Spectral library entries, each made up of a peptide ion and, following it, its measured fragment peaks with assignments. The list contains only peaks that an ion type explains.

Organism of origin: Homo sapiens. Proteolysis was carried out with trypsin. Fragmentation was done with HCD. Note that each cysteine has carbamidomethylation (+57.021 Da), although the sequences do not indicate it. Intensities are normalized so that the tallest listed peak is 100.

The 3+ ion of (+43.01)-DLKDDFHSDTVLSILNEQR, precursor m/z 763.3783
173.129	15	internal TV-28
175.119	11	y1
201.123	12	internal TV
272.124	3	b2
303.178	22	y2
432.219	6	y3
546.262	34	y4
558.734	16	b9^2
600.252	25	b10-18^2
609.254	15	b10^2
630.276	11	b5
649.786	9	b11-18^2
650.288	10	b11-18^2 M+1
658.789	7	b11^2
659.350	67	y5
706.331	3	b12-18^2
772.434	26	y6
842.443	3	y7-17
859.463	100	y7
878.432	8	y15-18^2
914.403	4	b7
944.954	7	y16^2
955.527	7	y8-17
972.549	69	y8
1009.000	3	y17^2
1071.617	13	y9
1172.667	6	y10
1200.494	3	b10-17
1287.683	9	y11
1374.723	11	y12
How sure: high, 99%